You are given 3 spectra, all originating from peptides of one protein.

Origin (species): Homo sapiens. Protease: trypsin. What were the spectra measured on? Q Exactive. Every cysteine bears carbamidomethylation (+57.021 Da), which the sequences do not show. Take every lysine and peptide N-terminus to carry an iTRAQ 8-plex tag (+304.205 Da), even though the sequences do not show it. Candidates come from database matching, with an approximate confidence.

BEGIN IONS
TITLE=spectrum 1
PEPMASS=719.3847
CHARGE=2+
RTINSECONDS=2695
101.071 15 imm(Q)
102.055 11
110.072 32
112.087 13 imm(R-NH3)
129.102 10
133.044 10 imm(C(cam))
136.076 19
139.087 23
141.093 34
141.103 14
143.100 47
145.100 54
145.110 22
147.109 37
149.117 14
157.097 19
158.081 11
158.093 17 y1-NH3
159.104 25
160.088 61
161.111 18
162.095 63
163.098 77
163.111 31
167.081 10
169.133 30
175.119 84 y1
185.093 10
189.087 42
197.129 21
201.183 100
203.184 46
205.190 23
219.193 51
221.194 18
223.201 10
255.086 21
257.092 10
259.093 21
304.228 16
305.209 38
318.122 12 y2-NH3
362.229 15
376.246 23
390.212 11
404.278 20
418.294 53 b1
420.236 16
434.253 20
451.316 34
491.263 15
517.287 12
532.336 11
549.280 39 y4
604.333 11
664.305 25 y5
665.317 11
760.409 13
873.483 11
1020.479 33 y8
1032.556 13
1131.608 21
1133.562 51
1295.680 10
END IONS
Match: ILQDDLTCR
Estimated probability: 0.98

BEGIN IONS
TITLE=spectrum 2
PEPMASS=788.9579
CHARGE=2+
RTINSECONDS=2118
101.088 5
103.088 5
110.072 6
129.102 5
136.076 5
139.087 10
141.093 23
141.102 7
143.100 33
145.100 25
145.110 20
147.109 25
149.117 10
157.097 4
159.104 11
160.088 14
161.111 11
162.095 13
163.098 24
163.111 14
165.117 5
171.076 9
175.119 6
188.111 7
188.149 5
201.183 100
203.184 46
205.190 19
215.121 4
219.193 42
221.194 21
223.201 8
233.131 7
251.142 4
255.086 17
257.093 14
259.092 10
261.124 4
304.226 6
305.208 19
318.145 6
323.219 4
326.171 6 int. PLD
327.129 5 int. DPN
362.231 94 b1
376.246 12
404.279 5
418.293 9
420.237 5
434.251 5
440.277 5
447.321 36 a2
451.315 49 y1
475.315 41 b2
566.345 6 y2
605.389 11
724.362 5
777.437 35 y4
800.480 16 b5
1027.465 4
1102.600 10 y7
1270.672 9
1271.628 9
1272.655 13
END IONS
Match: GIPLDPNDK
Estimated probability: 0.98

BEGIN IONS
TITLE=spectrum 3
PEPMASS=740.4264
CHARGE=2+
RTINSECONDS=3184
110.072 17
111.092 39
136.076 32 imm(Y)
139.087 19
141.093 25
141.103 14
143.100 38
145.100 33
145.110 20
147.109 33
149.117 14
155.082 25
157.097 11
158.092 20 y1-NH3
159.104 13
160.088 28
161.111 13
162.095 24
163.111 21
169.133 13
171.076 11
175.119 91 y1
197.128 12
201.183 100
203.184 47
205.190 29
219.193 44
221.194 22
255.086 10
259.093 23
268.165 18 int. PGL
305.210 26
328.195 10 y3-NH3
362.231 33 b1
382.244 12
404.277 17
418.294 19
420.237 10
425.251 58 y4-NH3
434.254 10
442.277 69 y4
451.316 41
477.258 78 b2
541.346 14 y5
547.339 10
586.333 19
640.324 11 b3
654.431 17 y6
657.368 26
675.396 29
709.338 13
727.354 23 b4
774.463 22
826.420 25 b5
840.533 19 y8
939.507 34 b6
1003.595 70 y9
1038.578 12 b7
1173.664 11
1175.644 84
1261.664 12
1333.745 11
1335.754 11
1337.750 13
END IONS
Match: GDYSVLVPGLR
Estimated probability: 0.99
Likely also present: SSPVVIDASTAIDAPSNLR (3+), giving y5 586.333, y6 657.368, b4 675.396, b5 774.463

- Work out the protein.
  Prolow-density lipoprotein receptor-related protein 1 (LRP1, Q07954).